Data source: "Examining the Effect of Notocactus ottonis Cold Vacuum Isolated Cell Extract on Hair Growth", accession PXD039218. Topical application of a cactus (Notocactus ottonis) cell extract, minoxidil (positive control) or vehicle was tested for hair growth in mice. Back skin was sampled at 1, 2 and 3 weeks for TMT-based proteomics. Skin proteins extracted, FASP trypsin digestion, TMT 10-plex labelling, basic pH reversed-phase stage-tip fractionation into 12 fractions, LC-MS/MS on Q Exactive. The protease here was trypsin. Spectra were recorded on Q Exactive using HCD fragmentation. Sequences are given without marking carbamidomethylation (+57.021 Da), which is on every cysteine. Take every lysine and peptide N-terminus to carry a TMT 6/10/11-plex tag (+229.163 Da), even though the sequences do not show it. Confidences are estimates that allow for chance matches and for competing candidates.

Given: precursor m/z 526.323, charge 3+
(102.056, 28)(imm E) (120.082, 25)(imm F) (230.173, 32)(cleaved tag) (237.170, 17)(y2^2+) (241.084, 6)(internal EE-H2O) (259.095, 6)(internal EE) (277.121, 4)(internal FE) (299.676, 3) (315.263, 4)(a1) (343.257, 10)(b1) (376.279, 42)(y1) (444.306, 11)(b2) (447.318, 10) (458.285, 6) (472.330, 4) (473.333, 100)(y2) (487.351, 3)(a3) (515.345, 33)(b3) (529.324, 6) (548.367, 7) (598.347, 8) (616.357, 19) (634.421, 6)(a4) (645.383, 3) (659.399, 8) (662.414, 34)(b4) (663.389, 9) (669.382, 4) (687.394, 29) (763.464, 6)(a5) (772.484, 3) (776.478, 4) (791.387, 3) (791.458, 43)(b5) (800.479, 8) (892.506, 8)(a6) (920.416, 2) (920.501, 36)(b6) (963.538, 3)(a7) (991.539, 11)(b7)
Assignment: LTAFEEAIPK - 0.99
PTMs: only the fixed ones; Molecular formula: C68[13C]8H123N13[15N]2O20; Calculated monoisotopic mass: 1575.9278 Da; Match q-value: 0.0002; Measured neutral mass: 1575.947 Da; Residues the ladder does not order: none
Probable second peptide in the scan: LDASAILDTAK, 3+, precursor 525.98. Ions: y2 447.32, b2 458.29, b3 529.32, y3 548.37, b4 616.36, b5 687.39, y5 776.48, b6 800.48